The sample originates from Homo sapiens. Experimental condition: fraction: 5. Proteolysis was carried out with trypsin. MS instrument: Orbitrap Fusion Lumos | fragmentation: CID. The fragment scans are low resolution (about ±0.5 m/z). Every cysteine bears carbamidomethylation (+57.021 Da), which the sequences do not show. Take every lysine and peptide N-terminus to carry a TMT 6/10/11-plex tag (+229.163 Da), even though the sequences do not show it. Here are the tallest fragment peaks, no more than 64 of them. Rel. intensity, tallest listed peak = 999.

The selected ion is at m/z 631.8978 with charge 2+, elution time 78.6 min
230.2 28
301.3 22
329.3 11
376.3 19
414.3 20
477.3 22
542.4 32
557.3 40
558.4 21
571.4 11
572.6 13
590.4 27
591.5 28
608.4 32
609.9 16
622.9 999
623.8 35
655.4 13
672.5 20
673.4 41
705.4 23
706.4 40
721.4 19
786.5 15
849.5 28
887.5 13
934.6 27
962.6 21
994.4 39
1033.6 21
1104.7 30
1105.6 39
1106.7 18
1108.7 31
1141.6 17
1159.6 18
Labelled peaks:
376.3,y1 +K
477.3,y2 +T
608.4,y3 +M
849.5,y5 +QL
962.6,y6 +L
301.3,b1 +A
414.3,b2 +L
542.4,b3 +Q
655.4,b4 +L
786.5,b5 +M
590.4,y3-H2O
591.5,y3-NH3
622.9,parent-H2O²⁺
Plausible peptides:
#1 ALQLMTK	secure
Modifications: only the fixed ones | Molecular formula: C51[13C]8H105N11[15N]2O14S | Monoisotopic mass: 1261.7834 Da | Matched intensity: 69% | Bond coverage: 6 of 6 | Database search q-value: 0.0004 | Taxon: Homo sapiens | Observed mass: 1261.781 Da | Residues the ladder does not order: none